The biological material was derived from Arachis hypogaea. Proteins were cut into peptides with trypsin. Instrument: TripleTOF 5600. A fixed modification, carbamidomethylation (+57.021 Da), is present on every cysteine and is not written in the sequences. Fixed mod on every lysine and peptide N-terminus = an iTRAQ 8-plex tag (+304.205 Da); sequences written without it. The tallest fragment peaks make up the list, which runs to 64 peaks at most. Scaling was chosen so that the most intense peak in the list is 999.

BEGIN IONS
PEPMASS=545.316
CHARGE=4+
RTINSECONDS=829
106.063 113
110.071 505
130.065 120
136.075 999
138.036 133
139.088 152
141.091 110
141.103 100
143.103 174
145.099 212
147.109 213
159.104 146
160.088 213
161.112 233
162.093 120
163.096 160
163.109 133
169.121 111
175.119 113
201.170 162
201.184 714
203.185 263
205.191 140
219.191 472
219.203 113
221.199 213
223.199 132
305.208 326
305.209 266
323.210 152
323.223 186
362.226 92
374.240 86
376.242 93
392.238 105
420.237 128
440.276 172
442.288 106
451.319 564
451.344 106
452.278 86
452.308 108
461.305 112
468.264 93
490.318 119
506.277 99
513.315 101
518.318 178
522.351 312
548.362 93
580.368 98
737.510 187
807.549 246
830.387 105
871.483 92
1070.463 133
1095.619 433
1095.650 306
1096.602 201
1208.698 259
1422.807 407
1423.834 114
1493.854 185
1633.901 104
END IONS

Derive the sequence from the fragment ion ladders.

Precursor at m/z 545.316 and 4+, hence neutral mass 2177.235 Da.

Here is the y series, read from the C-terminus and starting from water plus a proton (19.018):
y1 451.319: +432.301 = K(+304.21)
y2 522.351: +71.032 = A
y 871.483: +349.132 = possibly W + Y
Spacing between the final y ion and MH+: 1306.76 = residues not identified by this step

Starting from a proton (1.007), the b series reads from the N-terminus:
b1 737.510: +736.503 = K(+304.21) with the terminal +304.21
b 1095.619: +358.109 = residues not identified by this step
b 1208.698: +113.079 = L/I
b 1422.807: +214.109 = possibly D + V
b 1493.854: +71.047 = A
Mass difference, last b ion to MH+ minus H2O: 666.38 = residues not identified by this step

b 1208.698 plus y 871.483 differs from the neutral mass plus two protons by 99.07 = V
b 1422.807 plus y 871.483 differs from the neutral mass plus two protons by 115.04 = D
b 1493.854 plus y 522.351 differs from the neutral mass plus two protons by 163.04 = Y

So far the sequence reads K[358.109 Da]LVDAYAK, with masses in place of the unread parts. L = Leu or Ile.

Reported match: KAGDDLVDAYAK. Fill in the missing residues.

Gap 358.109 -> AGDD (358.112)
Calculated mass 2177.246 Da; observed 2177.235 Da.

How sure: confident
Fragment annotation:
136.08,imm(Y)
451.32,y1
522.35,y2
737.51,b1
871.48,y5
1095.62,b5
1208.70,b6
1422.81,b8
1493.85,b9